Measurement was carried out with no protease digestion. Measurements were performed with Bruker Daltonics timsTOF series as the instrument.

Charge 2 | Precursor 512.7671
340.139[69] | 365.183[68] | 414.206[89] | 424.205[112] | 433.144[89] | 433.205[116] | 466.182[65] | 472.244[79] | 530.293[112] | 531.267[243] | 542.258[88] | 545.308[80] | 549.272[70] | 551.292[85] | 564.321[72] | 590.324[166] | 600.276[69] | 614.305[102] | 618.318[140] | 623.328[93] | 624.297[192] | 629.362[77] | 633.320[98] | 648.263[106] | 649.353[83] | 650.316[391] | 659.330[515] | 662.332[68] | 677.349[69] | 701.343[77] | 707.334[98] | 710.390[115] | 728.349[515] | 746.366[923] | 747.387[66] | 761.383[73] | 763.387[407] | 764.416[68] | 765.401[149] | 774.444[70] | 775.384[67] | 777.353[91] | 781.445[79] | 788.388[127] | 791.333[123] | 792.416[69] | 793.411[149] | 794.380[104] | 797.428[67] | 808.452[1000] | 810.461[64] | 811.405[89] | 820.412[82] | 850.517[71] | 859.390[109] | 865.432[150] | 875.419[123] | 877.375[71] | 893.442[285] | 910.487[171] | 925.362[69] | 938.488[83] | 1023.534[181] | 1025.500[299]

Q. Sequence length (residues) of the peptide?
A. Length: 9 residues.

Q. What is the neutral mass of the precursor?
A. Neutral mass: 1023.520 Da; formula: (m/z − 1.00728) × 2.

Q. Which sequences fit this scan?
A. SESKVQSFL (prob. 0.99)

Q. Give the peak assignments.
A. {"y7": 808.452, "b5": 531.267, "b6 +Q": 659.330, "b7 +S": 746.366, "b8 +F": 893.442, "b4-H2O": 414.206, "b7-H2O": 728.349, "b8-H2O": 875.419, "a8": 865.432}

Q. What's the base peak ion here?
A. m/z 808.452 is identified as y7, representing the last 7 residues (SKVQSFL), charge 1+.

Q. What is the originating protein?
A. Protein NOXP20 (FAM114A1, Q8IWE2), residues 312 to 320.

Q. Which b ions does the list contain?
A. b5, b6, b7 and b8.